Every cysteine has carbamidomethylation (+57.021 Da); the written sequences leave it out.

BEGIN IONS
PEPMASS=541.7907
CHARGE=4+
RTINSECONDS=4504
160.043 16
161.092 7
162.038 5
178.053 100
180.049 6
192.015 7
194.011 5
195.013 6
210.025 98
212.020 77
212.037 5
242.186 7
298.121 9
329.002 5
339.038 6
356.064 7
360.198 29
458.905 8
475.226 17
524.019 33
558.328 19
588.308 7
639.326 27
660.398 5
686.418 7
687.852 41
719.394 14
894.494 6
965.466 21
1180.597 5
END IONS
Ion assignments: 360.20 y3 +QGR; 475.23 y4 +D; 588.31 y5 +I; 965.47 y8 +FET; 1180.60 y10 +SK; 639.33 y11++ +P; 687.85 y12++ +P; 458.91 y12+++; 242.19 b2 +LK; 558.33 b5-NH3
Proposed peptides:
  LKAVYNTPPSKFETIDQGR - probable
Modifications: none
Matched intensity: 30%

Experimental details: Sample source (organism): Arabidopsis thaliana. The sample: material: seedlings; genotype: 35S:GFP-BPM6 overexpression; extract: co-immunoprecipitation. Cleaved with trypsin. Spectrometer: Q Exactive.